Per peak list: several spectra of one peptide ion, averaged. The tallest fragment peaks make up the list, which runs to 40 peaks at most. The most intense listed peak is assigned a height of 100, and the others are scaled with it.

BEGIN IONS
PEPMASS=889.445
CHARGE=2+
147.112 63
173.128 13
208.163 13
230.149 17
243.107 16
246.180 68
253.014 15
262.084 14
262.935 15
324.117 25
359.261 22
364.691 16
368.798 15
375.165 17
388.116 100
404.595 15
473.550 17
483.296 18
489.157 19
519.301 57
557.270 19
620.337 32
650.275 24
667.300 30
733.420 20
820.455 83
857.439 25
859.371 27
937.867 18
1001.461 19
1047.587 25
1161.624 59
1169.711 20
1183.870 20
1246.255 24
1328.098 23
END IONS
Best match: E[Glu->pyro-Glu]EM[Oxidation]TKNQVSLTC[Carbamidomethyl]LVK
Confidence: 0.99
Runners-up: none in contention
Modified residues: cyclisation to pyroglutamate on E1, oxidation on M3 and carbamidomethylation on C12 | Molecular formula: C74H128N20O26S2 | Calculated monoisotopic mass: 1776.8750 Da | Intensity explained: 70% | Residues the ladder does not order: E1-M3
Explained peaks: 147.112 -> y1, 230.149 -> int(TK), 243.107 -> int(NQ), 246.180 -> y2, 262.084 -> int(TC[Carbamidomethyl]), 324.117 -> b3-CH4SO, 359.261 -> y3, 375.165 -> int(LTC[Carbamidomethyl]), 388.116 -> b3, 489.157 -> b4, 519.301 -> y4, 620.337 -> y5, 667.300 -> b6-CH4SO, 733.420 -> y6, 820.455 -> y7, 857.439 -> parent-CH4SO²⁺, 859.371 -> b7, 1047.587 -> y9, 1161.624 -> y10

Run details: Which fragmentation method? HCD.